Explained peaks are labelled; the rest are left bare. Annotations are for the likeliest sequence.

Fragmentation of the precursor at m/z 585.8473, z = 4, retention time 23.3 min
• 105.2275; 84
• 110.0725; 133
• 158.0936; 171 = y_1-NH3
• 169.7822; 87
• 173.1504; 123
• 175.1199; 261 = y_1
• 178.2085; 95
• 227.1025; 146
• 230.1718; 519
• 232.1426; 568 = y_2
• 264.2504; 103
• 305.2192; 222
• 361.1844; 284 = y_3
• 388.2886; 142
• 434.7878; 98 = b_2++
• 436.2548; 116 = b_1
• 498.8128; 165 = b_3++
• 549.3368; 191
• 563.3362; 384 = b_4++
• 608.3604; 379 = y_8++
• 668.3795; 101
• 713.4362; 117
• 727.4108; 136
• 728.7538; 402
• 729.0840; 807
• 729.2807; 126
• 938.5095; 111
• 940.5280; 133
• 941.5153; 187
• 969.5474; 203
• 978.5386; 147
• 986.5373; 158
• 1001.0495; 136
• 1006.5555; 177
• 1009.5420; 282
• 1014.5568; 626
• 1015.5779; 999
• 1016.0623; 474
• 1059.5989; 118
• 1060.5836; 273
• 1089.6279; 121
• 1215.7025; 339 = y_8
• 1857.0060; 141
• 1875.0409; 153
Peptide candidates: {"[TMTpro]-MK[TMTpro]QEPVK[TMTpro]PEEGR": "secure"}
Formula: C84[13C]21H177N21[15N]6O29S
Order not shown by the fragments: P5-E9

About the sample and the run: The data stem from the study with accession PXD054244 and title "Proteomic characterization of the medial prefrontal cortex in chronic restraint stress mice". Species sampled: Mus musculus. Experimental condition: material: medial prefrontal cortex. The peptides result from digestion with trypsin. Note that the instrument was Orbitrap Fusion Lumos.